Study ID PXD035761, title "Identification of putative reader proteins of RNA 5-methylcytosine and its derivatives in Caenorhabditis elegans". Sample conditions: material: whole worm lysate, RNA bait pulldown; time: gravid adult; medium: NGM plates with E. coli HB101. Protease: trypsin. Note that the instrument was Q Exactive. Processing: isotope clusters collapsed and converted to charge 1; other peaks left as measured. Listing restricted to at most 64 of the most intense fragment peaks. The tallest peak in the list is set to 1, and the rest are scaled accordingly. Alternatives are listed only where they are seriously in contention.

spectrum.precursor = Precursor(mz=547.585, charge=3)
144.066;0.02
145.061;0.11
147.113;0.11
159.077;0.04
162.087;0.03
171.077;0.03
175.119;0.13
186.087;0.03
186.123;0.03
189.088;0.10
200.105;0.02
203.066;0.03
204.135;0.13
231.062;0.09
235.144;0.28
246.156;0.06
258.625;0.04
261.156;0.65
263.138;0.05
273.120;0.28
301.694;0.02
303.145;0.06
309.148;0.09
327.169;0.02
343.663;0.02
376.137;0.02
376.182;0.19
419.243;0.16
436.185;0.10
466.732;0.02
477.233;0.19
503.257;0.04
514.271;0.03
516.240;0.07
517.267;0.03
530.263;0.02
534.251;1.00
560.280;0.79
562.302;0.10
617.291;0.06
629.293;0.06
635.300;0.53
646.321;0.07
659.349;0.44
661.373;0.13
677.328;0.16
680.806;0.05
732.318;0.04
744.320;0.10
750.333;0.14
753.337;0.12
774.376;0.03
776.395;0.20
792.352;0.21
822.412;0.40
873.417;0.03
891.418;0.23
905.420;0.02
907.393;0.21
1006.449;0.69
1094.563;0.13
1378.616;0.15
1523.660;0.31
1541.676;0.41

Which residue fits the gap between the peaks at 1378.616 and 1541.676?
A difference of 163.060 is observed; it matches tyrosine (Y), residue mass 163.063.

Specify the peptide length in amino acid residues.
Residues: 15.

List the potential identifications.
VYRLEDDDTGTDGGK
Match confidence: secure

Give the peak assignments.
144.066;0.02 none
145.061;0.11 none
147.113;0.11 y1
159.077;0.04 int(TG)
162.087;0.03 none
171.077;0.03 none
175.119;0.13 none
186.087;0.03 none
186.123;0.03 y2-H2O
189.088;0.10 none
200.105;0.02 none
203.066;0.03 int(DD-CO)
204.135;0.13 y2
231.062;0.09 int(DD)
235.144;0.28 a2
246.156;0.06 none
258.625;0.04 y6-H2O^2
261.156;0.65 y3
263.138;0.05 b2
273.120;0.28 none
301.694;0.02 none
303.145;0.06 none
309.148;0.09 y7-H2O^2
327.169;0.02 none
343.663;0.02 none
376.137;0.02 none
376.182;0.19 y4
419.243;0.16 b3
436.185;0.10 none
466.732;0.02 none
477.233;0.19 y5
503.257;0.04 none
514.271;0.03 none
516.240;0.07 y6-H2O
517.267;0.03 none
530.263;0.02 none
534.251;1.00 y6
560.280;0.79 none
562.302;0.10 int(YRLE)
617.291;0.06 y7-H2O
629.293;0.06 none
635.300;0.53 y7
646.321;0.07 none
659.349;0.44 none
661.373;0.13 b5
677.328;0.16 none
680.806;0.05 y13-H2O^2
732.318;0.04 y8-H2O
744.320;0.10 none
750.333;0.14 y8
753.337;0.12 none
774.376;0.03 none
776.395;0.20 b6
792.352;0.21 none
822.412;0.40 none
873.417;0.03 b7-H2O
891.418;0.23 b7
905.420;0.02 none
907.393;0.21 none
1006.449;0.69 b8
1094.563;0.13 none
1378.616;0.15 y13
1523.660;0.31 y14-H2O
1541.676;0.41 y14

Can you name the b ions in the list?
b2, b3, b5, b6, b7 and b8.

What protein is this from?
Probable DNA-directed RNA polymerases I, II, and III subunit RPABC3 (rpb-8, Q19826), residues 95 to 109.

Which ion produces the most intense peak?
You are looking at y6 at m/z 534.251, which corresponds to the last 6 residues (GTDGGK), charge 1+.

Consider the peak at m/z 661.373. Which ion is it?
Identity of m/z 661.373: b5 - the first 5 residues (VYRLE), charge 1+.